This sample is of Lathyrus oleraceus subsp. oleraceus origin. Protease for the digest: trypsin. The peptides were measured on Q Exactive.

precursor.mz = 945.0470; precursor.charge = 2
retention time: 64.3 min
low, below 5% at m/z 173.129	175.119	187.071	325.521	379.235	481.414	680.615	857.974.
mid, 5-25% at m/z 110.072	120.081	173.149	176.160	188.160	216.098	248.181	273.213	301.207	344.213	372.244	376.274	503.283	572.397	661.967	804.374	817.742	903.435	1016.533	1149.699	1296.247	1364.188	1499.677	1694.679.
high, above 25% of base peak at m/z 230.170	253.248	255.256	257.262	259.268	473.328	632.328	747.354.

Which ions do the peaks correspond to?
376.27 [y1 +K[TMT6plex]]; 473.33 [y2 +P]; 572.40 [y3 +V]; 301.21 [b1 +[TMT6plex]-A]; 372.24 [b2 +A]; 503.28 [b3 +M]; 632.33 [b4 +E]; 747.35 [b5 +N[Deamidated]]; 804.37 [b6 +G]; 903.44 [b7 +V]; 1016.53 [b8 +L]; 273.21 [a1]; 230.17 [cleaved tag]

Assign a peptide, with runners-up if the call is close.
#1 [TMT6plex]-AAMEN[Deamidated]GVLTVTVPK[TMT6plex] (prob. 0.99)

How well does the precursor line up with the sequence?
theoretical_mz=945.0445; error=+2.6 ppm.